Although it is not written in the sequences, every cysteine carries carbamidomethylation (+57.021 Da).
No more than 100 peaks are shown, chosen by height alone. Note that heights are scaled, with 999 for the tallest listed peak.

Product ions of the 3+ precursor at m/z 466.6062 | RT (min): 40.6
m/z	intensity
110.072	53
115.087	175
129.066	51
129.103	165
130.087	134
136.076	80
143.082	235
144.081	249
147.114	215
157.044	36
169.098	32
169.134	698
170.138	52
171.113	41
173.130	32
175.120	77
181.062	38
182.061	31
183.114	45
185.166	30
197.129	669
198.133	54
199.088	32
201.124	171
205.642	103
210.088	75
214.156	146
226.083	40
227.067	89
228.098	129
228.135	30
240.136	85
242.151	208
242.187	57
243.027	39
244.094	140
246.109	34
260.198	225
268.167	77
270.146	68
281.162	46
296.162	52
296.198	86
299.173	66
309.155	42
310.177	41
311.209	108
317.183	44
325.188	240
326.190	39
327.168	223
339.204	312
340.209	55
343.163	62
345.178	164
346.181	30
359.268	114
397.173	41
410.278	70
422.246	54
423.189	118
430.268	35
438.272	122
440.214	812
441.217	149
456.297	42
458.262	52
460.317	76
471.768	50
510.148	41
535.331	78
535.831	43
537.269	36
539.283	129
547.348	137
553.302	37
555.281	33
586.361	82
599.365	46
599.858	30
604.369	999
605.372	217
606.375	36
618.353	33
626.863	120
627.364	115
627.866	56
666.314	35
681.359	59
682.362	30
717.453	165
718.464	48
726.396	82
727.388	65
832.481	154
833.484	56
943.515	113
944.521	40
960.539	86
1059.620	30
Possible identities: {"AAVPVQDLGSTVIK": 0.99}
Modifications: none
Molecular formula: C62H108N16O20
Monoisotopic mass: 1396.7926 Da
Share of listed intensity explained: 56%
From protein: Acetyl-CoA acetyltransferase, cytosolic (ACAT2, Q9BWD1)
Organism: Homo sapiens
Precursor neutral mass: 1396.797 Da
Residues the ladder does not order: none
Peak assignments: 604.37 is y6, 440.21 is internal-PVQD, 339.20 is b4, 325.19 is internal-PVQ, 143.08 is b2, 260.20 is y2, 605.37 is y6 13C, 147.11 is y1, 242.15 is b3, 115.09 is a2, 717.45 is y7, 129.10 is y1-H2O, 345.18 is internal-GSTV, 832.48 is y8, 441.22 is internal-PVQD 13C, 214.16 is a3, 547.35 is y5, 130.09 is y1-NH3, 228.10 is internal-GST-H2O, 438.27 is b5, 359.27 is y3, 943.52 is y9-NH3, 311.21 is a4, 960.54 is y9, 296.20 is internal-VPV, 586.36 is y6-H2O, 268.17 is internal-AVP, 460.32 is y4, 410.28 is a5, 343.16 is internal-VQD, 681.36 is b7, 242.19 is y2-H2O, 833.48 is y8 13C, 340.21 is b4 13C, 471.77 is y9-H2O(2+), 944.52 is y9-NH3 13C, 326.19 is internal-PVQ 13C, 553.30 is internal-PVQDL, 606.38 is y6 13C2, 246.11 is internal-GST, 346.18 is internal-GSTV 13C, 682.36 is b7 13C

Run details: The origin of the sample is Homo sapiens. Fragmentation | HCD.